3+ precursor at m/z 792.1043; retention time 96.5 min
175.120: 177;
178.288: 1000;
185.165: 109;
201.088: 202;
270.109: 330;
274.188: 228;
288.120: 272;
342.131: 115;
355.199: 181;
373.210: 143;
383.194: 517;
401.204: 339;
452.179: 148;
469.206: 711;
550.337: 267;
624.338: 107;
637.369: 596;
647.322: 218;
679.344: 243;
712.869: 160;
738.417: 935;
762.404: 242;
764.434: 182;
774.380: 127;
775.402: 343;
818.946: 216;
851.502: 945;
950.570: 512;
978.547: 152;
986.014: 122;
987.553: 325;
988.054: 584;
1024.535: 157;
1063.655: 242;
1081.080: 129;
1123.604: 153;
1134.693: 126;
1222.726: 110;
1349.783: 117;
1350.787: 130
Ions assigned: 175.120 y1 +R; 274.188 y2 +V; 550.337 y4 +YL; 637.369 y5 +S; 738.417 y6 +T; 851.502 y7 +L; 950.570 y8 +V; 1063.655 y9 +L; 1134.693 y10 +A; 1349.783 y13 +GAS; 987.553 y19(2+); 201.088 b2 +AE; 288.120 b3 +S; 401.204 b4 +I; 978.547 y19-H2O(2+); 270.109 b3-H2O; 383.194 b4-H2O; 373.210 a4; 342.131 internal PED; 988.054 y19(2+)+i; 1350.787 y13+i
Interpretation: AESIPEDVIAGASALVLTSYLVR
Probability correct: 99%
Mods: none
Calculated monoisotopic mass: 2373.2791 Da
Error: +5.0 ppm
Bond coverage: 13 of 22
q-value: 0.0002
Protein: Guanosine-inosine kinase (gsk, P0AEW8)

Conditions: Species: Escherichia coli. Sample details: fraction: peptide SEC fraction 6. For digestion, trypsin was used. Spectra were acquired by HCD fragmentation; the instrument was Orbitrap Fusion Lumos.